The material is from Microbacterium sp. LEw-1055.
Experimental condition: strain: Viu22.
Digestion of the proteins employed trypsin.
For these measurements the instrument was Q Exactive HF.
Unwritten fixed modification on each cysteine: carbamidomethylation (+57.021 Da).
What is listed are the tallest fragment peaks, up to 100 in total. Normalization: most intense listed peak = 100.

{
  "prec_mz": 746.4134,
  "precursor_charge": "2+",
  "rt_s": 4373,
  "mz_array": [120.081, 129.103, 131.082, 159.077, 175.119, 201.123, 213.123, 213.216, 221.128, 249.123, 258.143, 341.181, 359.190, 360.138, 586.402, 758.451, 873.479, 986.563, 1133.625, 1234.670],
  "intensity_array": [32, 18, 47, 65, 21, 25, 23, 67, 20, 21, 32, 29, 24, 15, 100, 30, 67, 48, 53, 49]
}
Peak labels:
- imm. F, 120.08
- a2, 131.08
- b2, 159.08
- y1, 175.12
- internal-VT, 201.12
- internal-TF-28, 221.13
- internal-TF, 249.12
- b3, 258.14
- b4-18, 341.18
- b4, 359.19
- y5, 586.40
- y7, 758.45
- y8, 873.48
- y9, 986.56
- y10, 1133.63
- y11, 1234.67
Sequence: SAVTFIDGDKGILR
ID confidence: near certain
Molecular formula: C66H110N18O21 | Calculated mass: 1490.8093 Da | Matched intensity: 84% | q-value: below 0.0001 | Observed mass: 1490.812 Da | Residues the ladder does not order: S1-A2, G8-D9, K10-L13